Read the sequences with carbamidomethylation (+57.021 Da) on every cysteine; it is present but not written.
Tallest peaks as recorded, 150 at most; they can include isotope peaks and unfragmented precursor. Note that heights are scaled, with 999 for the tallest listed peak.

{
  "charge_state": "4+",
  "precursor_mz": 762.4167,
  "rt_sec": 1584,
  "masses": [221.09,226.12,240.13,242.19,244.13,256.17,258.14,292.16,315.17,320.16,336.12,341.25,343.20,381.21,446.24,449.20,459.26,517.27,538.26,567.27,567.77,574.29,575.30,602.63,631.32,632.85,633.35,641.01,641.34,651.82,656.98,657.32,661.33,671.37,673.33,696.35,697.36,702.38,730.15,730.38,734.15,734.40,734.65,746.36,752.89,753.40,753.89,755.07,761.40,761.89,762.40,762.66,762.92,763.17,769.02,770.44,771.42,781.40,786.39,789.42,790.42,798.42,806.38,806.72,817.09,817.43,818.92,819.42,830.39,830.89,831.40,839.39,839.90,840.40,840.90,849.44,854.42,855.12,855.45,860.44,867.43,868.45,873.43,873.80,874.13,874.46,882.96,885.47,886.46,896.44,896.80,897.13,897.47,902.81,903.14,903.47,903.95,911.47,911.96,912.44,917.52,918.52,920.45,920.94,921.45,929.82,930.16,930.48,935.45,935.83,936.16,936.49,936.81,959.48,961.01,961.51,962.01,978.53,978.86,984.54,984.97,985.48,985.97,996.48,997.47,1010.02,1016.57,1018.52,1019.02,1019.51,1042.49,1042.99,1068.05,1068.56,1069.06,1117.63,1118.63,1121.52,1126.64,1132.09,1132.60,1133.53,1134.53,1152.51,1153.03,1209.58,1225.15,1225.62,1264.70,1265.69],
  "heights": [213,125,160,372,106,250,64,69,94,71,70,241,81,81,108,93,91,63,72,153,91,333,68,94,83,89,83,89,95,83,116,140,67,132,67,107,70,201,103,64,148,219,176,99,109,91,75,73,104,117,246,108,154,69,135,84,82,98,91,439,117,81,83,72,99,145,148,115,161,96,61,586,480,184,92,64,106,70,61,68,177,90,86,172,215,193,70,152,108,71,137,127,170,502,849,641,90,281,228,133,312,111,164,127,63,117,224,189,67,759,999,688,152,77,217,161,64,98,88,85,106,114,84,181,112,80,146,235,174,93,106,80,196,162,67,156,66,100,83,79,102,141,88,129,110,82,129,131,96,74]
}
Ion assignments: 240.13 = internal EK-H2O; 242.19 = b2; 244.13 = internal KD; 258.14 = internal EK; 315.17 = y3-NH3; 341.25 = b3; 343.20 = internal KVD; 446.24 = y5; 459.26 = y10 2+; 517.27 = y6; 574.29 = y7; 575.30 = y7 isotope; 632.85 = y13 2+; 633.35 = y13 2+ isotope; 641.01 = y19 3+; 641.34 = y19 3+ isotope; 702.38 = y8; 734.15 = y29 4+; 734.40 = y29 4+ isotope; 734.65 = y29 4+ 2nd isotope; 752.89 = y15-NH3 2+; 755.07 = y22 3+; 771.42 = y9-H2O; 789.42 = y9; 790.42 = y9 isotope; 817.09 = y24 3+; 817.43 = y24 3+ isotope; 818.92 = y16 2+; 819.42 = y16 2+ isotope; 873.80 = y26 3+; 874.13 = y26 3+ isotope; 874.46 = y26 3+ 2nd isotope; 882.96 = y17 2+; 902.81 = y27 3+; 903.14 = y27 3+ isotope; 903.47 = y27 3+ 2nd isotope; 911.47 = y18 2+; 917.52 = y10; 918.52 = y10 isotope; 935.83 = y28 3+; 936.16 = y28 3+ isotope; 936.49 = y28 3+ 2nd isotope; 961.01 = y19 2+; 961.51 = y19 2+ isotope; 962.01 = y19 2+ 2nd isotope; 978.53 = y29 3+; 978.86 = y29 3+ isotope; 1010.02 = y20-NH3 2+; 1016.57 = y11; 1018.52 = y20 2+; 1019.02 = y20 2+ isotope; 1019.51 = y20 2+ 2nd isotope; 1068.05 = y21 2+; 1068.56 = y21 2+ isotope; 1069.06 = y21 2+ 2nd isotope; 1117.63 = y12; 1118.63 = y12 isotope; 1126.64 = b11; 1132.09 = y22 2+; 1132.60 = y22 2+ isotope; 1225.15 = y24 2+; 1264.70 = y13
Top hit: IKVSGLGEKVDVGKDQEFTVKSKGAGGQGK
Certainty: 99%
PTMs: none | Elemental formula: C132H224N38O44 | Theoretical neutral mass: 3045.6459 Da | Explained intensity: 54% | Bond coverage: 21 of 29 | Protein's organism: Homo sapiens

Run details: This sample is of Homo sapiens origin. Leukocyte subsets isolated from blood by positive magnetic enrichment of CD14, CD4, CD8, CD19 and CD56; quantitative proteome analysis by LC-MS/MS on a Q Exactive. Conditions of this sample: clinical group: rheumatoid arthritis; material: CD14+ monocytes; method: LC-MS/MS Q Exactive. Protein cleavage by trypsin. Which fragmentation method? HCD.